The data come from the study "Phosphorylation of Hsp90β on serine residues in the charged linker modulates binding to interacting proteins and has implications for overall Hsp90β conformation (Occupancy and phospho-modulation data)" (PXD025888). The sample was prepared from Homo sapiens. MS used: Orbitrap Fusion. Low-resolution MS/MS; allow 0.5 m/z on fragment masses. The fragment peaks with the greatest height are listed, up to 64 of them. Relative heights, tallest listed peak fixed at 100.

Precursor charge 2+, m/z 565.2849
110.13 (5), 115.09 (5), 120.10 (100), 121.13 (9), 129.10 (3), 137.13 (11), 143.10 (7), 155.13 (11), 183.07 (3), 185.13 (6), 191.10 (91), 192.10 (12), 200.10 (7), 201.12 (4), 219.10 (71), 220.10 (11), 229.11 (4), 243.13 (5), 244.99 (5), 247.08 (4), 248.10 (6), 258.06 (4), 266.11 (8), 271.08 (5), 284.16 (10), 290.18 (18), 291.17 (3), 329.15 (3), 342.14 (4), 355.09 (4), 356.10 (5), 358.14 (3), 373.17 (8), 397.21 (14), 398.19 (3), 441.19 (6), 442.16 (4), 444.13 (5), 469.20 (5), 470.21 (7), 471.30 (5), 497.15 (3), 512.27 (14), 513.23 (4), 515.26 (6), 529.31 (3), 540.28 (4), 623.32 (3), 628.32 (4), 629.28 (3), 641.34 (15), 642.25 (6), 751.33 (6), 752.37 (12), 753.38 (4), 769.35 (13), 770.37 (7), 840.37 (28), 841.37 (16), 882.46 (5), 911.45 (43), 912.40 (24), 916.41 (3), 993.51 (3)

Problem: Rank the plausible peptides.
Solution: AFAAQEDLEK(+8) [confident]

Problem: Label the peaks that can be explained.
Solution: 155.13 is y1, 284.16 is y2, 397.21 is y3, 512.27 is y4, 641.34 is y5, 769.35 is y6, 840.37 is y7, 911.45 is y8, 219.10 is b2, 290.18 is b3, 137.13 is y1-H2O, 266.11 is y2-H2O, 623.32 is y5-H2O, 751.33 is y6-H2O, 752.37 is y6-NH3, 191.10 is a2, 120.10 is immonium F, 398.19 is y3 iso1, 513.23 is y4 iso1, 642.25 is y5 iso1, 753.38 is y6-NH3 iso1, 770.37 is y6 iso1, 841.37 is y7 iso1, 912.40 is y8 iso1

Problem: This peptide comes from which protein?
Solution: Radixin (RDX, P35241), residues 449 to 458.